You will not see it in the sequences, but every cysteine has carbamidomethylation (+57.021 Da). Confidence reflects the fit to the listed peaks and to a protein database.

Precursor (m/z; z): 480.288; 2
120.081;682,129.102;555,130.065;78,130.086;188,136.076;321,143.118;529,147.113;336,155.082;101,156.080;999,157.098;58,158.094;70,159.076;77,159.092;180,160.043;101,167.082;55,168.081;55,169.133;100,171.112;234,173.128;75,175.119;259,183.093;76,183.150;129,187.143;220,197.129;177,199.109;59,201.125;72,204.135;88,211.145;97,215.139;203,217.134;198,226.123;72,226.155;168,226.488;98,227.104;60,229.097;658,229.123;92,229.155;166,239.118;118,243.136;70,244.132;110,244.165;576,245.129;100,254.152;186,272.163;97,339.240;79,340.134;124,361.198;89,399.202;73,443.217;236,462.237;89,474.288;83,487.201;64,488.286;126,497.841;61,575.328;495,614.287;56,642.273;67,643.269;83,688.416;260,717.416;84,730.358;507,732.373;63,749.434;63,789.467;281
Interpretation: GLTLTLWR (confidence 99%)
Modifications: none | Theoretical neutral mass: 958.5600 Da | Backbone bonds with an ion: 6 of 7 | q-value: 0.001 | Stretches of unproven order: G1-L2
Identified fragments:
mz,ion
175.119,y1
361.198,y2
474.288,y3
575.328,y4
688.416,y5
789.467,y6
171.112,b2
272.163,b3
158.094,y1-NH3
254.152,b3-H2O
143.118,a2
244.165,a3
159.092,immonium W

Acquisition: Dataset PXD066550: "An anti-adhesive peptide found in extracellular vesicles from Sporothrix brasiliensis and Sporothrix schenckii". Sample: Sporothrix sp. For digestion, trypsin was used. Instrument: Orbitrap Exploris 480, HCD.